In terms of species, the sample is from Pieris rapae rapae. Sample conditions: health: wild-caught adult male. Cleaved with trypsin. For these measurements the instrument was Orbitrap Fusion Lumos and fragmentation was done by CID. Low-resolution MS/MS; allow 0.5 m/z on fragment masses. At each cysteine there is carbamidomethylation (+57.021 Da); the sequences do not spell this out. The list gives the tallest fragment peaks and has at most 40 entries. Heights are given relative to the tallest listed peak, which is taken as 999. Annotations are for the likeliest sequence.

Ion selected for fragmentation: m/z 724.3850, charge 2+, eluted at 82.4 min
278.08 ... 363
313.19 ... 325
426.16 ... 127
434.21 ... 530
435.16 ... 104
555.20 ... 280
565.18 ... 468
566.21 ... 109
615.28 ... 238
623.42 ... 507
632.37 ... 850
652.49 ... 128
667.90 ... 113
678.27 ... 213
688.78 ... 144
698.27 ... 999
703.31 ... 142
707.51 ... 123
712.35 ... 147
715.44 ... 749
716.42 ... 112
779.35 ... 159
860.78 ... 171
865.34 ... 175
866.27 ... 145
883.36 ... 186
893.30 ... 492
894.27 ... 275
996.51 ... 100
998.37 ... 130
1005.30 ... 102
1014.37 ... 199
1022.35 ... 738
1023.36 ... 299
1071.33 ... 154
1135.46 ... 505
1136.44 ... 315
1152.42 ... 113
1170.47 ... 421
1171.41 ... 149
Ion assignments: 278.08 y2, 313.19 b3, 426.16 b4, 434.21 y4, 435.16 y4+i, 555.20 b5, 565.18 y5, 566.21 y5+i, 632.37 y11(2+), 667.90 y12(2+), 678.27 y6, 715.44 precursor-H2O(2+), 779.35 y7, 865.34 b8-H2O, 883.36 b8, 893.30 y8, 894.27 y8+i, 1005.30 y9-NH3, 1014.37 b9, 1022.35 y9, 1023.36 y9+i, 1071.33 b10, 1135.46 y10, 1136.44 y10+i, 1152.42 b11-H2O, 1170.47 b11, 1171.41 b11+i
Matches:
1) LAQLENTIMGVMK	99%
Mods: none | Molecular formula: C62H110N16O19S2 | Calculated mass: 1446.7575 Da | Mass error: -1.4 ppm | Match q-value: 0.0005 | Measured neutral mass: 1446.755 Da